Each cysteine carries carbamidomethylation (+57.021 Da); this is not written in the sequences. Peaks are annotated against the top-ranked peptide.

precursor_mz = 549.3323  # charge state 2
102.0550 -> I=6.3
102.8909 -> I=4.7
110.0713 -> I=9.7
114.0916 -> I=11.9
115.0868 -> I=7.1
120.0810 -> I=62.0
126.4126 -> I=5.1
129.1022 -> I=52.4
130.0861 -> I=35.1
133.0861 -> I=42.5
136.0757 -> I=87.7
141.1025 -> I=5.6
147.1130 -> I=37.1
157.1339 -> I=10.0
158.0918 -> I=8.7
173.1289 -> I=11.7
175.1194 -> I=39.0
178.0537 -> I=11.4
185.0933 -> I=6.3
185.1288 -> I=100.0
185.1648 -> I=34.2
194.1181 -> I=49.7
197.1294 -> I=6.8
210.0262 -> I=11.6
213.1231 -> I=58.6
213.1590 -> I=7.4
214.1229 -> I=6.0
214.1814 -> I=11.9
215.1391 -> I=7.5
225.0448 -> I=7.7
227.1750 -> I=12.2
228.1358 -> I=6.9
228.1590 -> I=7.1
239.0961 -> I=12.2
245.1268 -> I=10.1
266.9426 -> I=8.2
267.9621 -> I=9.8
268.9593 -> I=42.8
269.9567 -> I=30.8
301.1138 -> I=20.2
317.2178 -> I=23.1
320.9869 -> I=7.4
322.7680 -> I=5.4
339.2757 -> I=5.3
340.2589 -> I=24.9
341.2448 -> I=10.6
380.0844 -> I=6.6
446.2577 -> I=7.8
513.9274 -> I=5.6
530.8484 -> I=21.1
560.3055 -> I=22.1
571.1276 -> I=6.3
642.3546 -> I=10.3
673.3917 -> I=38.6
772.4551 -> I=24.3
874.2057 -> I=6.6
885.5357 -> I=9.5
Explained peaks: 185.1288 [a2], 213.1231 [b2], 129.1022 [y1-H2O], 673.3917 [y6], 147.1130 [y1], 130.0861 [y1-NH3], 772.4551 [y7], 317.2178 [y3], 560.3055 [y5], 301.1138 [int(NEG)], 885.5357 [y8], 446.2577 [y4], 102.0550 [immonium E]
Putative peptide: (+42.01)-AVIVLNEGIK (0.99)
Modified residues: acetylation on the N-terminus
Chemical formula: C50H88N12O15
Calculated mass: 1096.6492 Da
Intensity explained: 38%
Cleavages seen: 7 of 9
Observed mass: 1096.650 Da
Order taken from the database: A1-V2, G8-I9

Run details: Organism of origin: Homo sapiens. Experimental condition: material: ejaculated spermatozoa. Protease for the digest: trypsin. The peptide ions were fragmented by HCD.